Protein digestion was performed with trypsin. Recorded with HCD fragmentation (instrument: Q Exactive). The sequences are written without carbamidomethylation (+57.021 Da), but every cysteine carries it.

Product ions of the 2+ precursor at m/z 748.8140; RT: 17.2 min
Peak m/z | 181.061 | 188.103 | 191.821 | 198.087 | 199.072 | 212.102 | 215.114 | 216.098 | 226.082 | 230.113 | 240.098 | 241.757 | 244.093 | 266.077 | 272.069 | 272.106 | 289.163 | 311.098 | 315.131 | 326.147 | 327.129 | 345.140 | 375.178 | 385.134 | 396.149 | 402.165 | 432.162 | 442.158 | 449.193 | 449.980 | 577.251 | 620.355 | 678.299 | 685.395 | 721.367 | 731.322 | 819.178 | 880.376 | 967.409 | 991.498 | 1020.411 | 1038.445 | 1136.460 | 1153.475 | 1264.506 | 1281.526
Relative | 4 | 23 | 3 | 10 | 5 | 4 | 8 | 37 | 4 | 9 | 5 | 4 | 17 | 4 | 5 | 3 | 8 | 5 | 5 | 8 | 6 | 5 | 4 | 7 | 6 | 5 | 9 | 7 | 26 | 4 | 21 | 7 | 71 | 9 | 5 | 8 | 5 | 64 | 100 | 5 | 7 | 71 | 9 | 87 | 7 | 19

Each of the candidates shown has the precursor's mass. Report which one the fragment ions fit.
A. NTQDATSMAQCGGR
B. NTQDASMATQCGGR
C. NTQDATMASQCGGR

The peptide is NTQDASMATQCGGR (B). Number of matched b and y ions: 8 for A, 10 for B and 8 for C.

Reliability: 99%
What each peak is:
ion	m/z
y3+	289.163
y4+	449.193
y5+	577.251
y6+	678.299
y8+	880.376
y9+	967.409
y10+	1038.445
y11+	1153.475
y12+	1281.526
b2+	216.098
y2-NH3+	215.114
y4-NH3+	432.162
y7-H2O+	731.322
y12-NH3+	1264.506
b2-H2O+	198.087
b2-NH3+	199.072
b3-H2O+	326.147
b3-NH3+	327.129
b4-NH3+	442.158
a2+	188.103
internal TQ-H2O	212.102
internal TQ	230.113
internal QD	244.093
internal QDA	315.131
internal TQD	345.140
internal QDAS	402.165